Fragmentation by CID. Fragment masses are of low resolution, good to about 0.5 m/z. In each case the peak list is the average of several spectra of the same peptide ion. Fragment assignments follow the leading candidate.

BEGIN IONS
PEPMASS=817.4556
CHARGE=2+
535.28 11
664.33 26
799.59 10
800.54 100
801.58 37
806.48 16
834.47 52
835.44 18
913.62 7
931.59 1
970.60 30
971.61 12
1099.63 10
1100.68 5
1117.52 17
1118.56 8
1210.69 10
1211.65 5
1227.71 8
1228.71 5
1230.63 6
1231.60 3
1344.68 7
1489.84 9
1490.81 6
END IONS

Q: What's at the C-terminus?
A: It is lysine (K).

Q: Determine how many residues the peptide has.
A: Number of residues: 12.

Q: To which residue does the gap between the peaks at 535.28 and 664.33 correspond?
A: A difference of 129.05 is observed; it matches glutamate (E), residue mass 129.04.

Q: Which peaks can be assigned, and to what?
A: [(535.28, "b3"), (664.33, "b4"), (800.54, "y6"), (801.58, "y6 isotope"), (806.48, "a6"), (834.47, "b6"), (835.44, "b6 isotope"), (913.62, "y7"), (931.59, "b7"), (970.60, "y8"), (971.61, "y8 isotope"), (1099.63, "y9"), (1100.68, "y9 isotope"), (1117.52, "b9"), (1118.56, "b9 isotope"), (1210.69, "y10-NH3"), (1211.65, "y10-NH3 isotope"), (1227.71, "y10"), (1228.71, "y10 isotope"), (1230.63, "b10"), (1231.60, "b10 isotope")]

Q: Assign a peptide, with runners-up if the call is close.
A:
1) (+144.10)-FDQEGLPADLIK(+144.10) (very strong)

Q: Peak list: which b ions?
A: b3, b4, b6, b7, b9 and b10.

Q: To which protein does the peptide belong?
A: Lipoxygenase 2, chloroplastic (LOX2, P38418), residues 632 to 643.